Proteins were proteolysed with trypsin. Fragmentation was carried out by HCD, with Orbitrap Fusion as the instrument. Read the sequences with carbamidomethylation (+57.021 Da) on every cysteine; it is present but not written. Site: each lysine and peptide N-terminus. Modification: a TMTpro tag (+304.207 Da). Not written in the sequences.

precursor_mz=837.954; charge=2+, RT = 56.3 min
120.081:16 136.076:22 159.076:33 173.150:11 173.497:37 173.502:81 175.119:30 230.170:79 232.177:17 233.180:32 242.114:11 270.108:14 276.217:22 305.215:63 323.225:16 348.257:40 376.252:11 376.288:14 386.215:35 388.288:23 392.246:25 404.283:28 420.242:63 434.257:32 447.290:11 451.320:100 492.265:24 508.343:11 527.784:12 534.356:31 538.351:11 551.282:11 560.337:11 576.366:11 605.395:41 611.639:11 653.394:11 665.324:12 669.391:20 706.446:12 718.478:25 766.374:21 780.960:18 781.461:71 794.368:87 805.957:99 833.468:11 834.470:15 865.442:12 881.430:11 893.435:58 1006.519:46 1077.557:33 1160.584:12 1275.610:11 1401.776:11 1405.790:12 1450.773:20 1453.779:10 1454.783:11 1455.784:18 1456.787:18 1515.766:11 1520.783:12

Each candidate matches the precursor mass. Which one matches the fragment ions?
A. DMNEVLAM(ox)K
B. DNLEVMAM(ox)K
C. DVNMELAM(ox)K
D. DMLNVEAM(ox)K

Option: A; peptide: DMNEVLAM(ox)K. Count the b and y ions that match: 9 for A, 5 for B, 6 for C and 6 for D.

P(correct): 99%
Ion assignments: 451.320 y1, 669.391 y3, 420.242 b1, 551.282 b2, 665.324 b3, 794.368 b4, 893.435 b5, 1006.519 b6, 1077.557 b7, 534.356 y2-CH4SO, 605.395 y3-CH4SO, 718.478 y4-CH4SO, 392.246 a1, 766.374 a4, 865.442 a5, 805.957 parent-CH4SO 2+, 305.215 tag ion